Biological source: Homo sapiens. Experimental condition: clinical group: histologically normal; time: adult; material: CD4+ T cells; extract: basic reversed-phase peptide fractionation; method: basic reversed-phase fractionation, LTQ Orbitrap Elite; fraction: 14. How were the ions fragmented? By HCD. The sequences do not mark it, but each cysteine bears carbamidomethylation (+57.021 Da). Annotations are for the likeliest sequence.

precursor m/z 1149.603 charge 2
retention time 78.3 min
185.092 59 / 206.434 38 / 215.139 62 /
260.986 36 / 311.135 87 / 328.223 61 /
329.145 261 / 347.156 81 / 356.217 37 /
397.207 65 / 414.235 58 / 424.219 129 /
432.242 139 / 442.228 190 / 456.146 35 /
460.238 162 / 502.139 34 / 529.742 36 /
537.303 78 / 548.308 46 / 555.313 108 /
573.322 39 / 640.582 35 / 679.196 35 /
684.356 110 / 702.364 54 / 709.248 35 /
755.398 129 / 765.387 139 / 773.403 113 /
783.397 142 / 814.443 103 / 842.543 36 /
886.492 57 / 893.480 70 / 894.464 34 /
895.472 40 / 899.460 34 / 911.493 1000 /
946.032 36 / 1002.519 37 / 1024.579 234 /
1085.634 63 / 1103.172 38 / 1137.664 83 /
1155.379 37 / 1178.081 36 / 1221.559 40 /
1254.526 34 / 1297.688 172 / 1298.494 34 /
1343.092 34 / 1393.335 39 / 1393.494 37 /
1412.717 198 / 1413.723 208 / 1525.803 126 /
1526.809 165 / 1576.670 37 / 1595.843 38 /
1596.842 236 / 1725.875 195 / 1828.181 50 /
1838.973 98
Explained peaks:
814.443	y7+
911.493	y8+ +P
1024.579	y9+ +L
1137.664	y10+ +I
1297.688	y11+ +C
1412.717	y12+ +D
1525.803	y13+ +L
1596.842	y14+ +A
1725.875	y15+ +E
347.156	b4+
460.238	b5+ +L
573.322	b6+ +L
702.364	b7+ +E
773.403	b8+ +A
886.492	b9+ +L
1838.973	b17+
893.480	y8-H2O+
894.464	y8-NH3+
329.145	b4-H2O+
442.228	b5-H2O+
555.313	b6-H2O+
684.356	b7-H2O+
755.398	b8-H2O+
432.242	a5+
215.139	int. TL
328.223	int. TLL
356.217	int. LLE
1413.723	y12+ isotope
1526.809	y13+ isotope
Putative IDs:
* SGTTLLEALDCILPPTRPTDK [confident, 99%]
PTMs: only the fixed ones
Share of listed intensity explained: 72%
Bonds covered: 12 of 20
Precursor neutral mass: 2297.191 Da